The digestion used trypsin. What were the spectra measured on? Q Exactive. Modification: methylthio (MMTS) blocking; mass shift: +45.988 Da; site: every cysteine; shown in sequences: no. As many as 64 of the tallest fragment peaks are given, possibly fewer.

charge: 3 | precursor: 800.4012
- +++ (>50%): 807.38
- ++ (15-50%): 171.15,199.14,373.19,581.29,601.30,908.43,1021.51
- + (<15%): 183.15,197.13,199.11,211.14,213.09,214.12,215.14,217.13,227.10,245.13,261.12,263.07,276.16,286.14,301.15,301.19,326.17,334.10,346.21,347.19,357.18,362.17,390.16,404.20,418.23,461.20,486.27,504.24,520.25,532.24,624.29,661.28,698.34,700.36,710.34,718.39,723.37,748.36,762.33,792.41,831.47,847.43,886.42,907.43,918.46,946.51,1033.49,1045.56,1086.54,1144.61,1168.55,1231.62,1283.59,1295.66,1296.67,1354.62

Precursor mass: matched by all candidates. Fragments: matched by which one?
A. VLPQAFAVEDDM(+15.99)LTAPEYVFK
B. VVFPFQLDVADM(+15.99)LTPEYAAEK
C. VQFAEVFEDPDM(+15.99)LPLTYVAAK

The answer is B, VVFPFQLDVADM(+15.99)LTPEYAAEK. Match counts for b and y ions: 1 for A, 19 for B and 1 for C.

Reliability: secure, 99%
What each peak is:
- 276.16: y(2)
- 347.19: y(3)
- 418.23: y(4)
- 581.29: y(5)
- 710.34: y(6)
- 807.38: y(7)
- 404.20: y(7)++
- 908.43: y(8)
- 1021.51: y(9)
- 1168.55: y(10)
- 1283.59: y(11)
- 1354.62: y(12)
- 199.14: b(2)
- 346.21: b(3)
- 718.39: b(6)
- 831.47: b(7)
- 946.51: b(8)
- 1045.56: b(9)
- 1231.62: b(11)
- 171.15: a(2)
- 197.13: int. LT-H2O
- 199.11: int. TP
- 215.14: int. LT
- 217.13: int. FP-CO
- 227.10: int. PE
- 245.13: int. FP
- 261.12: int. M(+15.99)L
- 263.07: int. DM(+15.99)
- 286.14: int. DVA
- 334.10: int. ADM(+15.99)
- 357.18: int. QLD
- 362.17: int. M(+15.99)LT
- 373.19: int. PFQ
- 390.16: int. PEY
- 461.20: int. PEYA
- 486.27: int. PFQL
- 504.24: int. FQLD
- 520.25: int. FPFQ
- 532.24: int. PEYAA
- 601.30: int. PFQLD
- 661.28: int. PEYAAE
- 700.36: int. PFQLDV